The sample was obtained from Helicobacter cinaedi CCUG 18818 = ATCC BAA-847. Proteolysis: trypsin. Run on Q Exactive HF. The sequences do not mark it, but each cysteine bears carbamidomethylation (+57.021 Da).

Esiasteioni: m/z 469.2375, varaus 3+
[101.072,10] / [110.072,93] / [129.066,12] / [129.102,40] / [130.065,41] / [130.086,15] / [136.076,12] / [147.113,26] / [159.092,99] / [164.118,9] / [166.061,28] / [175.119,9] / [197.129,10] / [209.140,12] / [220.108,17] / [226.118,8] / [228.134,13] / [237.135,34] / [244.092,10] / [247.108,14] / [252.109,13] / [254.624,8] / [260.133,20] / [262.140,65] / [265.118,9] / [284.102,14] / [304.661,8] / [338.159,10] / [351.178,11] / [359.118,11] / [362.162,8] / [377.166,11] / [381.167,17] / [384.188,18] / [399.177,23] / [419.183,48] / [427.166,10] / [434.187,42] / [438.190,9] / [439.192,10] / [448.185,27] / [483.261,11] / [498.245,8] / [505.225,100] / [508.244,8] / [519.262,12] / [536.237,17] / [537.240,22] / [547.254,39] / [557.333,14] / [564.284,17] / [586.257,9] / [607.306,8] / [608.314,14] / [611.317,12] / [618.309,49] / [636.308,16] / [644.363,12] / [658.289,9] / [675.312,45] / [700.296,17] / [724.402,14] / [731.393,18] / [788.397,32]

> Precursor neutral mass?
It comes to 1404.691 Da, via (m/z − 1.00728) × 3.

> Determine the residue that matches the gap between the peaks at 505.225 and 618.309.
The spacing of 113.084 matches leucine or isoleucine (L/I), whose residue mass is 113.084.

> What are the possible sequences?
KGDM[Oxidation]VQIIAGDDK
Est. probability: 0.99

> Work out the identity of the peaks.
101.072 Imm-Q, 129.102 y1-H2O, 130.086 y1-NH3, 147.113 y1, 244.092 internal AGD, 262.140 y2, 338.159 b6^2+, 359.118 internal AGDD, 377.166 y3, 384.188 b4-CH4SO, 434.187 y4, 448.185 b4, 505.225 y5, 519.262 a5, 547.254 b5, 611.317 b6-CH4SO, 618.309 y6, 658.289 b6-NH3, 675.312 b6, 724.402 b7-CH4SO, 731.393 y7, 788.397 b7

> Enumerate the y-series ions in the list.
y1, y2, y3, y4, y5, y6 and y7.

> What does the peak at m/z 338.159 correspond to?
The peak at m/z 338.159 is the ion b6^2+, which here means the first 6 residues (KGDMVQ), charge 2+.

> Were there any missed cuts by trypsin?
The chain stayed uncut after K1, which makes 1.